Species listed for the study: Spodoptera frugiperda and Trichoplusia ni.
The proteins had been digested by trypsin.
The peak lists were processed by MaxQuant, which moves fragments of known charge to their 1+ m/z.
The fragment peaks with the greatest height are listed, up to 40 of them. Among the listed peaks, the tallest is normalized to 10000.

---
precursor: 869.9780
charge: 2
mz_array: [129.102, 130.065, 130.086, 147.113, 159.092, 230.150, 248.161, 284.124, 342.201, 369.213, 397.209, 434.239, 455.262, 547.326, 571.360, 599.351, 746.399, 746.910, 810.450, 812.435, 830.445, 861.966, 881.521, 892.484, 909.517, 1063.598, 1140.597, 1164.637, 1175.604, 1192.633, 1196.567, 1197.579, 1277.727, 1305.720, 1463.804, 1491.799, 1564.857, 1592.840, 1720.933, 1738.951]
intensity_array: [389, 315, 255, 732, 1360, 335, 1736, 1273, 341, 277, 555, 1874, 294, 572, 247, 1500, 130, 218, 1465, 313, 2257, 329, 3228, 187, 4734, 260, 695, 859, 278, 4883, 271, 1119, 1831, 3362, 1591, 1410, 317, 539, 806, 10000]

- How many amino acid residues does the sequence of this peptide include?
  Residue count: 15.

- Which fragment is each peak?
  {"y1-H2O": 129.10, "y1-NH3": 130.09, "y1": 147.11, "imm(W)": 159.09, "y2-H2O": 230.15, "y2": 248.16, "int PGE": 284.12, "b7-NH3^2": 397.21, "y3": 434.24, "b8^2": 455.26, "y4": 547.33, "a5": 571.36, "b5": 599.35, "b13^2": 746.40, "b7": 810.45, "y7-H2O": 812.44, "y7": 830.45, "a8": 881.52, "b8-NH3": 892.48, "b8": 909.52, "b10": 1063.60, "y10": 1140.60, "a11": 1164.64, "b11-NH3": 1175.60, "b11": 1192.63, "a12": 1277.73, "b12": 1305.72, "a13": 1463.80, "b13": 1491.80, "y14-H2O": 1564.86, "b14": 1592.84, "p": 1738.95}

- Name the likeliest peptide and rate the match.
  RVITEPNVPGEIWTK, 0.99

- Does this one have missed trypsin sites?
  After R1; 1 in total.

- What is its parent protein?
  Luciferin 4-monooxygenase-like (LOC113493425, A0A7E5VFZ4, Trichoplusia ni), residues 369 to 383.